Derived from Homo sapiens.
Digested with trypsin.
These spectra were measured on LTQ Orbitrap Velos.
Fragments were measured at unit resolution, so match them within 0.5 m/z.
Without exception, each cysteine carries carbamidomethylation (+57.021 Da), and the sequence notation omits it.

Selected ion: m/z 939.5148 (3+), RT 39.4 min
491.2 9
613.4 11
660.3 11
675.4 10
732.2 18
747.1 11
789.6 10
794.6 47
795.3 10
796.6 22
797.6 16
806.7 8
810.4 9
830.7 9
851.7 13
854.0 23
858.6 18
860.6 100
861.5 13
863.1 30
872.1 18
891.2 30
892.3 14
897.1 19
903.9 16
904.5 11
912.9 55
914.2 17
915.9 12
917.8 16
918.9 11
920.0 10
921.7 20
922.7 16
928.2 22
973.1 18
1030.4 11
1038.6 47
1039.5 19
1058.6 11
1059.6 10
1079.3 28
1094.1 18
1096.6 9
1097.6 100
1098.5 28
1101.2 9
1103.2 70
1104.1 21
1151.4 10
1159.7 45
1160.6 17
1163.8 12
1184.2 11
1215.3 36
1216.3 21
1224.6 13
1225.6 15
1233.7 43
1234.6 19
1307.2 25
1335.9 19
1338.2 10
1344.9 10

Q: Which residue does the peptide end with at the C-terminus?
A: Residue: lysine (K).

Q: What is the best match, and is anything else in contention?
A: AADLQLEMTQKPHKKPGPGEPLVFGK - high

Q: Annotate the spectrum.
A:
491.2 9 n/a
613.4 11 n/a
660.3 11 y6
675.4 10 n/a
732.2 18 n/a
747.1 11 n/a
789.6 10 y7
794.6 47 y15++
795.3 10 n/a
796.6 22 b14++
797.6 16 n/a
806.7 8 n/a
810.4 9 n/a
830.7 9 n/a
851.7 13 n/a
854.0 23 n/a
858.6 18 y16++
860.6 100 b15++
861.5 13 n/a
863.1 30 n/a
872.1 18 n/a
891.2 30 n/a
892.3 14 n/a
897.1 19 n/a
903.9 16 n/a
904.5 11 n/a
912.9 55 n/a
914.2 17 n/a
915.9 12 n/a
917.8 16 n/a
918.9 11 n/a
920.0 10 n/a
921.7 20 n/a
922.7 16 n/a
928.2 22 n/a
973.1 18 y18++
1030.4 11 n/a
1038.6 47 y19++
1039.5 19 n/a
1058.6 11 n/a
1059.6 10 n/a
1079.3 28 b20++
1094.1 18 n/a
1096.6 9 n/a
1097.6 100 y11
1098.5 28 y11 isotope
1101.2 9 n/a
1103.2 70 y20++
1104.1 21 n/a
1151.4 10 n/a
1159.7 45 y21++
1160.6 17 n/a
1163.8 12 n/a
1184.2 11 b22++
1215.3 36 n/a
1216.3 21 n/a
1224.6 13 n/a
1225.6 15 y12
1233.7 43 b23++
1234.6 19 n/a
1307.2 25 b24++
1335.9 19 b25++
1338.2 10 n/a
1344.9 10 n/a

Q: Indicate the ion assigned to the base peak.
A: m/z: 1097.6 | Ion: y11 | Description: the last 11 residues (PGPGEPLVFGK), charge 1+

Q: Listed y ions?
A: y6, y7, y11, y12, y15, y16, y18, y19, y20 and y21.

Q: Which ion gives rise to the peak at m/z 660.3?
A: The peak at m/z 660.3 is the ion y6, which here means the last 6 residues (PLVFGK), charge 1+.